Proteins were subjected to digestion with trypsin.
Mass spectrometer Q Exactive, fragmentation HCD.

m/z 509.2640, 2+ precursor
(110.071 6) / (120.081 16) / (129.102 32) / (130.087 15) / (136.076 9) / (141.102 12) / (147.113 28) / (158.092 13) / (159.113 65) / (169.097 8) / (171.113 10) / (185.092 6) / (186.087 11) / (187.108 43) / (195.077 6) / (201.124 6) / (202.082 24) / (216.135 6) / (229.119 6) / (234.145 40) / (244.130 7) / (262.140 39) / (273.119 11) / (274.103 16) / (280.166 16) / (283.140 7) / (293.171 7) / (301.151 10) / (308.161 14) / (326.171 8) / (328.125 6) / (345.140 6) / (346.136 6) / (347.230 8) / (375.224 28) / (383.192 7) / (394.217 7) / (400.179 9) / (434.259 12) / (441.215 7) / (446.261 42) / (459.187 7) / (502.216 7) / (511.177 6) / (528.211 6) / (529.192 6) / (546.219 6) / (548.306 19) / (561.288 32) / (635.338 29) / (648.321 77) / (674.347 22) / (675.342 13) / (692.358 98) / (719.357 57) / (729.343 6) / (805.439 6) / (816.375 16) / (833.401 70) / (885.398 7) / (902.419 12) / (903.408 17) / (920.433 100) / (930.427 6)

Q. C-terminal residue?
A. K = lysine.

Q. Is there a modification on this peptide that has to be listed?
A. Yes. To be listed: cyclisation to pyroglutamate on the N-terminus.

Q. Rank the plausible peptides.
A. [-17.0265]-QTLGSNSLSK
Probability: 99%

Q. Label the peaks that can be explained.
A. {"147.113": "y1", "234.145": "y2", "347.230": "y3", "434.259": "y4", "548.306": "y5", "635.338": "y6", "692.358": "y7", "805.439": "y8", "326.171": "b3", "383.192": "b4", "129.102": "y1-H2O", "130.087": "y1-NH3", "216.135": "y2-H2O", "674.347": "y7-H2O", "394.217": "y8-H2O(2+)", "195.077": "b2-H2O", "308.161": "b3-H2O", "185.092": "a2", "346.136": "internal GSNS"}